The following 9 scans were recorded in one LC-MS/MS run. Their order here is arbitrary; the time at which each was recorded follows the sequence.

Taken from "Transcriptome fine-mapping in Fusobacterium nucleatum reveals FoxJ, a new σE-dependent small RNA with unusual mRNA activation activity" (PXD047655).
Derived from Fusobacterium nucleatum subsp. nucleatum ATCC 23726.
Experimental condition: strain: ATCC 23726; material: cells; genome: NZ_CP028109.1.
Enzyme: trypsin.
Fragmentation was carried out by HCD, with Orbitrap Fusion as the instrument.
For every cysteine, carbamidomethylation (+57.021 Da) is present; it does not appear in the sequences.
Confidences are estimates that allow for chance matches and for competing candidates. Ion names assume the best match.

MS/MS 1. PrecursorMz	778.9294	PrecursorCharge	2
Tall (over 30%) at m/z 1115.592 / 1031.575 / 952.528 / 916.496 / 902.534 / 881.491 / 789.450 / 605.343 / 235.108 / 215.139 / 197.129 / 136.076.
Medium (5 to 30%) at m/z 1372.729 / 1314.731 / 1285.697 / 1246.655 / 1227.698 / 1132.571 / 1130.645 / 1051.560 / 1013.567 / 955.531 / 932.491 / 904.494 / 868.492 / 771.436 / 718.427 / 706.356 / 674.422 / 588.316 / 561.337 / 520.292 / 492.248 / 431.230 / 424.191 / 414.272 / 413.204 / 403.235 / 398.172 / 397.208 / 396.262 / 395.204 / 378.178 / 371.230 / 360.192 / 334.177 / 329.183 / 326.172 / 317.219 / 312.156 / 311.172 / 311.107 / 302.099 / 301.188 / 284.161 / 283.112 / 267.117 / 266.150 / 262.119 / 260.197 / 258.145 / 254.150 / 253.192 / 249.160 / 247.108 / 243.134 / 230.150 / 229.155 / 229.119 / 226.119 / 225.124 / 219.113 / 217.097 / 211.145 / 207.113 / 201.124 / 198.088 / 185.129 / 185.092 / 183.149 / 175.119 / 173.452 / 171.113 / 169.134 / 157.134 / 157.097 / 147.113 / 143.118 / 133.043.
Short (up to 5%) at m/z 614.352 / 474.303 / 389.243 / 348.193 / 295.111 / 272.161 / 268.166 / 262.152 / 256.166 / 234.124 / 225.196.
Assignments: 175.119 is y1; 395.204 is y3; 605.343 is y5; 718.427 is y6; 881.491 is y7; 1115.592 is y9; 1285.697 is y11; 1372.729 is y12; 185.129 is b2; 272.161 is b3; 329.183 is b4; 378.178 is y3-NH3; 588.316 is y5-NH3; 254.150 is b3-H2O; 311.172 is b4-H2O; 157.134 is a2; 301.188 is a4; 258.145 is internal SGI; 268.166 is internal PLG; 334.177 is internal GIY; 348.193 is internal IYA; 398.172 is internal YAY; 431.230 is internal PLGY; 136.076 is immonium Y
Peptide call: LASGIYAYLPLGYR
Confidence: 0.99
Elution time: 111.2 minutes

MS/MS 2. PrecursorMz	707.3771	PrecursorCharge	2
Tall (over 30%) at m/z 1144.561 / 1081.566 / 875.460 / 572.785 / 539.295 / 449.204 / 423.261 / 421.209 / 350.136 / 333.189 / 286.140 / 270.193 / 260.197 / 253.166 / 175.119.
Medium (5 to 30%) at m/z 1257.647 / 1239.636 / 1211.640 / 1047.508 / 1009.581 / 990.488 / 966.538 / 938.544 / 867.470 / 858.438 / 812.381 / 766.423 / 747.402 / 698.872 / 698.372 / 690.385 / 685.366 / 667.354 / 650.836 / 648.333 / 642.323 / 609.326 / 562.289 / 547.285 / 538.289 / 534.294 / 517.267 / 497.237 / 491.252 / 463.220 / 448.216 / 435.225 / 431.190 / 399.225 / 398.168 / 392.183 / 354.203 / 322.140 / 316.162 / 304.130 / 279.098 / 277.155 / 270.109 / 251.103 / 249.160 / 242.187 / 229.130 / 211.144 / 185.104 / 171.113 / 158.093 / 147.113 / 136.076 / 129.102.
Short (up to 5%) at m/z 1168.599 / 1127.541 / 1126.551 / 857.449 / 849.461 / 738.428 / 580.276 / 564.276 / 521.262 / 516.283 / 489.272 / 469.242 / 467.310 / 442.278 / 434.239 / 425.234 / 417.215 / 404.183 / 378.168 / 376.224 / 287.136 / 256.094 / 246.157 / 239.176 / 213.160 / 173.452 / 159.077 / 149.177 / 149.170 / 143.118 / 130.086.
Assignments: 175.119 is y1; 246.157 is y2; 333.189 is y3; 448.216 is y4; 547.285 is y5; 648.333 is y6; 747.402 is y7; 875.460 is y8; 990.488 is y9; 1047.508 is y10; 1144.561 is y11; 572.785 is y11 2+; 650.836 is y12 2+; 270.193 is b2; 539.295 is b5; 667.354 is b6; 766.423 is b7; 867.470 is b8; 434.239 is b8 2+; 966.538 is b9; 1081.566 is b10; 1168.599 is b11; 1239.636 is b12; 158.093 is y1-NH3; 229.130 is y2-NH3; 316.162 is y3-NH3; 431.190 is y4-NH3; 857.449 is y8-H2O; 858.438 is y8-NH3; 1126.551 is y11-H2O; 1127.541 is y11-NH3; 564.276 is y11-NH3 2+; 642.323 is y12-NH3 2+; 253.166 is b2-NH3; 849.461 is b8-H2O; 425.234 is b8-H2O 2+; 738.428 is a7; 938.544 is a9; 1211.640 is a12; 698.372 is parent-H2O 2+; 159.077 is internal SA; 270.109 is internal PGD; 398.168 is internal PGDQ; 497.237 is internal PGDQV; 698.872 is parent-H2O 2+ isotope
Peptide call: LRPGDQVTVDSAR
Confidence: 0.99
Elution time: 44.4 minutes

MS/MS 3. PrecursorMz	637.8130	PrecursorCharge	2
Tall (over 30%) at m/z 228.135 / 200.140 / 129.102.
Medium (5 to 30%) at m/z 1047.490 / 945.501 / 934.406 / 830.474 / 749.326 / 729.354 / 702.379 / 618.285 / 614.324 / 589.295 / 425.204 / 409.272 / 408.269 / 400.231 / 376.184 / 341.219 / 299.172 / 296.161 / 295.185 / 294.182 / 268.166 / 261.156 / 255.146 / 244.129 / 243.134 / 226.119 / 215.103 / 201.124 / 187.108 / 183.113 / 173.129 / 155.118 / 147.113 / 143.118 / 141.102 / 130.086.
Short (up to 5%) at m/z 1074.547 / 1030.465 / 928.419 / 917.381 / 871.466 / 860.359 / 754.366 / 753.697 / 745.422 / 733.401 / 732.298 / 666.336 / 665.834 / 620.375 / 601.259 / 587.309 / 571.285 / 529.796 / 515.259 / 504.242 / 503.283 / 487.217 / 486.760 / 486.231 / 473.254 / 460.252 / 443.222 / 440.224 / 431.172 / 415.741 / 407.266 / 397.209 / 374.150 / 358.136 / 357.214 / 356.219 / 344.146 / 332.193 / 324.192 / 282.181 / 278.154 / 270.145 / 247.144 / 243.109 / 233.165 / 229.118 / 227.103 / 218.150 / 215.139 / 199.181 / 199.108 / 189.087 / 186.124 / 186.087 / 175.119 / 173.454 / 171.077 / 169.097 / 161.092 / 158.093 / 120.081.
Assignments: 147.113 is y1; 261.156 is y2; 376.184 is y3; 504.242 is y4; 618.285 is y5; 749.326 is y6; 934.406 is y8; 1047.490 is y9; 228.135 is b2; 341.219 is b3; 129.102 is y1-H2O; 130.086 is y1-NH3; 244.129 is y2-NH3; 486.231 is y4-H2O; 487.217 is y4-NH3; 601.259 is y5-NH3; 732.298 is y6-NH3; 860.359 is y7-NH3; 917.381 is y8-NH3; 1030.465 is y9-NH3; 324.192 is b3-NH3; 200.140 is a2; 299.172 is internal LGQ; 358.136 is internal NQD; 374.150 is internal QMN; 431.172 is internal GQMN
Peptide call: NILGQMNQDNK
Confidence: 0.99
Elution time: 57.6 minutes

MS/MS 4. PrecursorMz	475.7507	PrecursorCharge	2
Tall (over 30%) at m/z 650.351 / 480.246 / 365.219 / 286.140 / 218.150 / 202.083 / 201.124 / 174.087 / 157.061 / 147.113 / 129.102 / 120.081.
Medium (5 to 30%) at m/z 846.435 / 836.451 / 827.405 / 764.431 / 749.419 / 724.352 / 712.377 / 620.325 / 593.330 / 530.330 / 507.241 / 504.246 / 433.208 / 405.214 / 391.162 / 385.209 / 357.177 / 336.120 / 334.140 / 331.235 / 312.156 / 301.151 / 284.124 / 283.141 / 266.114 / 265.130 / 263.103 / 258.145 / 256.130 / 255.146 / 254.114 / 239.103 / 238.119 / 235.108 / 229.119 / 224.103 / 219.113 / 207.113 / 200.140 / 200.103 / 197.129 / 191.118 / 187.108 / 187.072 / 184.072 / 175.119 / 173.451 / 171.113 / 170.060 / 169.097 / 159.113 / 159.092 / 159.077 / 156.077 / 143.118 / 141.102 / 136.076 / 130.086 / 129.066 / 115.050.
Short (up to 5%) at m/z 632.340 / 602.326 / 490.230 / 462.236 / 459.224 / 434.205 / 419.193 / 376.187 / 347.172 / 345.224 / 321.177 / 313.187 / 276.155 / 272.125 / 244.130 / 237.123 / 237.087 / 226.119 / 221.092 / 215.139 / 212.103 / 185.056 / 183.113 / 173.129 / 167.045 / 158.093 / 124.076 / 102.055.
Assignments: 147.113 is y1; 218.150 is y2; 365.219 is y3; 480.246 is y4; 593.330 is y5; 650.351 is y6; 749.419 is y7; 836.451 is y8; 202.083 is b2; 301.151 is b3; 129.102 is y1-H2O; 130.086 is y1-NH3; 200.140 is y2-H2O; 201.124 is y2-NH3; 462.236 is y4-H2O; 632.340 is y6-H2O; 184.072 is b2-H2O; 185.056 is b2-NH3; 283.141 is b3-H2O; 284.124 is b3-NH3; 174.087 is a2; 143.118 is internal GI-CO; 159.113 is internal SV-CO; 169.097 is internal SV-H2O; 171.113 is internal GI; 187.108 is internal SV; 191.118 is internal FA-CO; 219.113 is internal FA; 226.119 is internal SVG-H2O; 229.119 is internal ID; 235.108 is internal DF-CO; 244.130 is internal SVG; 263.103 is internal DF; 286.140 is internal GID; 334.140 is internal DFA; 376.187 is internal IDF; 385.209 is internal VGID; 433.208 is internal GIDF; 120.081 is immonium F
Peptide call: NSVGIDFAK
Confidence: 0.99
Elution time: 63.9 minutes

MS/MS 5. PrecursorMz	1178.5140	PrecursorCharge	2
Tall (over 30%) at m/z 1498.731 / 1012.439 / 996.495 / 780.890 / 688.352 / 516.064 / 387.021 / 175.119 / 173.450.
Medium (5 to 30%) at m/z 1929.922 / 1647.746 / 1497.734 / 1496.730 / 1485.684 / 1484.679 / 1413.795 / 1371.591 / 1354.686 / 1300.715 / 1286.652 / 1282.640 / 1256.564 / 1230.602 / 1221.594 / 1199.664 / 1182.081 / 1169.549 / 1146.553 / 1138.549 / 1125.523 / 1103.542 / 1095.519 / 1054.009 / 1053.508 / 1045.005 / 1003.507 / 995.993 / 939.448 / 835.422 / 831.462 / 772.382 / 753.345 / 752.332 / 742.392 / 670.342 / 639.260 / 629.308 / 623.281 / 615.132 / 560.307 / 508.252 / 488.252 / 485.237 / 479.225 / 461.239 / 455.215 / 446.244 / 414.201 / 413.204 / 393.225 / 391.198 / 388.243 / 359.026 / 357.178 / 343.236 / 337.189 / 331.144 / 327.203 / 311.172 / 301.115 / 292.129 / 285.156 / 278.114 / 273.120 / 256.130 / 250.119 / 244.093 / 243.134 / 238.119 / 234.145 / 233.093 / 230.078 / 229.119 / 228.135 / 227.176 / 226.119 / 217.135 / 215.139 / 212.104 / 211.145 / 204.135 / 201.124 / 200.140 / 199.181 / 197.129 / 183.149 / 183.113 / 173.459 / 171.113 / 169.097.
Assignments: 175.119 is y1; 393.225 is y3; 508.252 is y4; 623.281 is y5; 1012.439 is y8; 1125.523 is y9; 1256.564 is y10; 1371.591 is y11; 1484.679 is y12; 1647.746 is y13; 278.114 is b2; 391.198 is b3; 250.119 is a2; 285.156 is internal LGN; 1485.684 is y12 isotope
Peptide call: NYLGNM(ox)YLDMLPYEDDFAR
Confidence: 0.99
Elution time: 114.8 minutes

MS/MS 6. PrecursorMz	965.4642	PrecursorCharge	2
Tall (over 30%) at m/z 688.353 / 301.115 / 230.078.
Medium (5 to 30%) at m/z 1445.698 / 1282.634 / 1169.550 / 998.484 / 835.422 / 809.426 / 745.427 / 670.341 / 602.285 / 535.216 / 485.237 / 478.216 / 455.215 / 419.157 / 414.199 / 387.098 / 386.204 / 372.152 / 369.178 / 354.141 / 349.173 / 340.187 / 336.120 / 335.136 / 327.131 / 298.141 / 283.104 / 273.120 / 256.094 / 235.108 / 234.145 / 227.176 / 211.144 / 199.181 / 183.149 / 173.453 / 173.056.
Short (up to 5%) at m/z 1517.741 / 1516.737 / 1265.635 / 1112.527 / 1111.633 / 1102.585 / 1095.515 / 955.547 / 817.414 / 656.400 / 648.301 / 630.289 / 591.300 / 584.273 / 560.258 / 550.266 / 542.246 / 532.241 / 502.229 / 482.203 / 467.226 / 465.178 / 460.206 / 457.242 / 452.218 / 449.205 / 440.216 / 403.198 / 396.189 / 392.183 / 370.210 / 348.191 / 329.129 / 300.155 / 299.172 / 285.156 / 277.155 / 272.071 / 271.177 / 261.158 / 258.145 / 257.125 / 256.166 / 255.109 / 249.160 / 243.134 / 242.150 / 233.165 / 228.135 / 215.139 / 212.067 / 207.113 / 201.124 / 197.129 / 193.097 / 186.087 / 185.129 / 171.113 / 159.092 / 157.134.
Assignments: 234.145 is y2; 349.173 is y3; 478.216 is y4; 591.300 is y5; 688.353 is y6; 835.422 is y7; 998.484 is y8; 1112.527 is y9; 1169.550 is y10; 1282.634 is y11; 1445.698 is y12; 1516.737 is y13; 173.056 is b2; 230.078 is b3; 301.115 is b4; 414.199 is b5; 485.237 is b6; 648.301 is b7; 1095.515 is b11; 460.206 is y4-H2O; 670.341 is y6-H2O; 817.414 is y7-H2O; 212.067 is b3-H2O; 283.104 is b4-H2O; 396.189 is b5-H2O; 467.226 is b6-H2O; 630.289 is b7-H2O; 273.120 is a4; 386.204 is a5; 457.242 is a6; 157.134 is internal AI-CO; 171.113 is internal LG; 183.149 is internal PL-CO; 185.129 is internal AI; 186.087 is internal GGA; 207.113 is internal AY-CO; 211.144 is internal PL; 215.139 is internal LE-CO; 235.108 is internal AY; 242.150 is internal GAI; 243.134 is internal LE; 249.160 is internal YL-CO; 256.166 is internal AIA; 277.155 is internal YL; 285.156 is internal LGN; 299.172 is internal GGAI; 335.136 is internal GNY; 340.187 is internal PLE; 348.191 is internal IAY; 455.215 is internal PLED; 482.203 is internal GNYF; 542.246 is internal PLEDS; 1517.741 is y13 isotope
Peptide call: DGGAIAYLGNYFPLEDSK
Confidence: 0.99
Elution time: 115.6 minutes

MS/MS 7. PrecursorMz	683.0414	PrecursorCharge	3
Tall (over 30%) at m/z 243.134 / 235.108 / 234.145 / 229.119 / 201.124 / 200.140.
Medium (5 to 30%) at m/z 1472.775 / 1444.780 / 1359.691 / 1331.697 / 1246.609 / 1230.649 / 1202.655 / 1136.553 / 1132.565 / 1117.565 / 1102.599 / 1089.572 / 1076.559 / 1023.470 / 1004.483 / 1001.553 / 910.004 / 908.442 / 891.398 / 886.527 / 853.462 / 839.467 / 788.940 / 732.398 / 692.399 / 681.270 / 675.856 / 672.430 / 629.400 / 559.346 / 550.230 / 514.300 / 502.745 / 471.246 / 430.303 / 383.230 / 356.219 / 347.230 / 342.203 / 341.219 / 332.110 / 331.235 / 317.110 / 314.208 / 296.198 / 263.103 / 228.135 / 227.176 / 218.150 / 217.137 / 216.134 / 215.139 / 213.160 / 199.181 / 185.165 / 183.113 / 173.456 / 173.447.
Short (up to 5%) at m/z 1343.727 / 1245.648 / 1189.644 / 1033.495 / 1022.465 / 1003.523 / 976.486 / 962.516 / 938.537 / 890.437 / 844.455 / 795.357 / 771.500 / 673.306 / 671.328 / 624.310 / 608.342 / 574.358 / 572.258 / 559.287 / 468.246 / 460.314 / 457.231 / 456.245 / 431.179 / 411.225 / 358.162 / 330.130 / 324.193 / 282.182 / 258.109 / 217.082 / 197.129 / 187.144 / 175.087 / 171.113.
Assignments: 234.145 is y2; 347.230 is y3; 460.314 is y4; 574.358 is y5; 675.856 is y12 2+; 732.398 is y13 2+; 788.940 is y14 2+; 853.462 is y15 2+; 910.004 is y16 2+; 229.119 is b2; 342.203 is b3; 471.246 is b4; 216.134 is y2-H2O; 844.455 is y15-H2O 2+; 324.193 is b3-H2O; 201.124 is a2; 314.208 is a3; 341.219 is internal NII; 356.219 is internal LIE
Peptide call: DLIEIIGDRDFSVNIISK
Confidence: 0.99
Probably co-isolated: DFTDDVIEVIAK/2 at m/z 682.85, with 218.150 is y2; 263.103 is b2; 331.235 is y3; 430.303 is y4; 559.346 is y5; 672.430 is y6; 771.500 is y7; 886.527 is y8; 1001.553 is y9; 1102.599 is y10
Elution time: 117.3 minutes

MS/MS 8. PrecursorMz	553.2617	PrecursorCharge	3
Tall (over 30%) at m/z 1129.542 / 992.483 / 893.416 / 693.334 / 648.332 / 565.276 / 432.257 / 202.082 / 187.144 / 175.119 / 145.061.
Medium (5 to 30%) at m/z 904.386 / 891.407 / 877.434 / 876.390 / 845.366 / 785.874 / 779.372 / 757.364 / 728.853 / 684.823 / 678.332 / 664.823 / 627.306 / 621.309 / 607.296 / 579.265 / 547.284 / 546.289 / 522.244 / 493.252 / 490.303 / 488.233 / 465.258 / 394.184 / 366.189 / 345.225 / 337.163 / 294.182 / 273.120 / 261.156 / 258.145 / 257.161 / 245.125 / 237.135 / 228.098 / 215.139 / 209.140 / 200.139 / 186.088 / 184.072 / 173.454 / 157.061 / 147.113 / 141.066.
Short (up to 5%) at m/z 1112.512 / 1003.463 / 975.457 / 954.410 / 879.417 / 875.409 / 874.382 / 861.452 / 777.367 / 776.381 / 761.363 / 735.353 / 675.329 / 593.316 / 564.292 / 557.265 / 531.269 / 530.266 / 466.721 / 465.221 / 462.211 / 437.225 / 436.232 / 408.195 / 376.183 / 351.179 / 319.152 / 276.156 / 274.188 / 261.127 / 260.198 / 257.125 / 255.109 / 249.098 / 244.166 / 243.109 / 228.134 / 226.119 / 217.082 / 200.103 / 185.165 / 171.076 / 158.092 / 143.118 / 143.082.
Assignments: 175.119 is y1; 274.188 is y2; 345.225 is y3; 432.257 is y4; 547.284 is y5; 648.332 is y6; 779.372 is y7; 893.416 is y8; 992.483 is y9; 1129.542 is y10; 565.276 is y10 2+; 158.092 is y1-NH3; 257.161 is y2-NH3; 761.363 is y7-H2O; 875.409 is y8-H2O; 876.390 is y8-NH3; 975.457 is y9-NH3; 488.233 is y9-NH3 2+; 1112.512 is y10-NH3; 141.066 is b2-H2O; 145.061 is internal SG; 186.088 is internal GQ; 209.140 is internal HV-CO; 217.082 is internal TD; 237.135 is internal HV; 243.109 is internal GGQ; 258.145 is internal SAV; 273.120 is internal SGAG; 351.179 is internal HVN
Peptide call: ASGAGGQHVNMTDSAVR
Confidence: 0.85
Alternative assignments: ASGGAGQHVNMTDSAVR (0.15)
The order of two neighbouring residues is in doubt.
Elution time: 42.0 minutes

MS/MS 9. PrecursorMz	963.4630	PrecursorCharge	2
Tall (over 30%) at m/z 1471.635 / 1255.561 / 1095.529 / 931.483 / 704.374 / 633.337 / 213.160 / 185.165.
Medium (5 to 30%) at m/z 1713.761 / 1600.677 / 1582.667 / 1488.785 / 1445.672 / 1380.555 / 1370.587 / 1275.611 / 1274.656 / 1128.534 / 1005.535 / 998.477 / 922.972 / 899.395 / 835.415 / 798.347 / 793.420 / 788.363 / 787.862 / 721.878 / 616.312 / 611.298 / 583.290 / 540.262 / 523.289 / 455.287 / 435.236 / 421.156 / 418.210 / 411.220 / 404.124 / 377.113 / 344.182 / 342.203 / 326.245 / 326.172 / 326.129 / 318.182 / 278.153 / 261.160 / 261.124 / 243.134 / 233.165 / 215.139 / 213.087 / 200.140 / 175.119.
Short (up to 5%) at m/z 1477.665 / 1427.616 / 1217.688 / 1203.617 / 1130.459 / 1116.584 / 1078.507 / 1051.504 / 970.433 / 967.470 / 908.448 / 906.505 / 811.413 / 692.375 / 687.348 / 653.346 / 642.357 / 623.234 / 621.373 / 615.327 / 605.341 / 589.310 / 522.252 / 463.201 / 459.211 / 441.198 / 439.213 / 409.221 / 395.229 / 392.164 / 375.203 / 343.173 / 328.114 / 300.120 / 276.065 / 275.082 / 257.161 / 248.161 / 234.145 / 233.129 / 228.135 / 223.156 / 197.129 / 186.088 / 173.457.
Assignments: 175.119 is y1; 435.236 is y3; 633.337 is y5; 704.374 is y6; 835.415 is y7; 998.477 is y8; 1095.529 is y9; 1255.561 is y10; 1370.587 is y11; 1471.635 is y12; 1600.677 is y13; 1713.761 is y14; 213.160 is b2; 326.245 is b3; 455.287 is b4; 418.210 is y3-NH3; 615.327 is y5-H2O; 616.312 is y5-NH3; 687.348 is y6-NH3; 1078.507 is y9-NH3; 1582.667 is y13-H2O; 653.346 is b6-H2O; 185.165 is a2; 215.139 is internal IE-CO; 233.129 is internal PY-CO; 243.134 is internal IE; 261.124 is internal PY; 276.065 is internal DC; 326.172 is internal IET-H2O; 342.203 is internal VIE; 344.182 is internal IET; 377.113 is internal TDC; 392.164 is internal PYM; 421.156 is internal CPY; 459.211 is internal IETD; 463.201 is internal PYMA
Peptide call: LVIETDCPYMAPTPYR
Confidence: 0.99
Probably co-isolated: FLGAGVSYCATCDGAFTK/2 at m/z 962.93, with 248.161 is y2; 261.160 is b2; 318.182 is b3; 395.229 is y3; 523.289 is y5; 798.347 is y7; 899.395 is y8; 970.433 is y9; 1130.459 is y10; 1380.555 is y12
Elution time: 86.2 minutes